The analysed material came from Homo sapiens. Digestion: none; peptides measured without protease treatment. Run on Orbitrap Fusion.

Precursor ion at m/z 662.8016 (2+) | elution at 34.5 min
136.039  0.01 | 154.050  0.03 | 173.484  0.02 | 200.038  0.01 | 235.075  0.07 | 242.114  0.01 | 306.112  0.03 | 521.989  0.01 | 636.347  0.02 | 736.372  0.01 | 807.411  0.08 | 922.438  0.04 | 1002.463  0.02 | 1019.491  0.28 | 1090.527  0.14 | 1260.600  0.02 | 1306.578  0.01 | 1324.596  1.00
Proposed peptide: SM(ox)APDGNGGLYRA
Confidence in the match: very likely, 90%
Close rivals: n/a
PTMs: oxidation on M2
Monoisotopic mass: 1323.5877 Da
Backbone bonds with an ion: 5 of 12
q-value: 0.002
Source protein: UDP-N-acetylhexosamine pyrophosphorylase (UAP1, Q16222)
Taxon: Homo sapiens
Neutral mass: 1323.589 Da
Peak identities: 1324.596 p, 1019.491 y10, 1090.527 y11, 807.411 y8, 235.075 b2, 922.438 y9, 306.112 b3, 636.347 y6, 1002.463 y10-NH3, 242.114 b3-CH4SO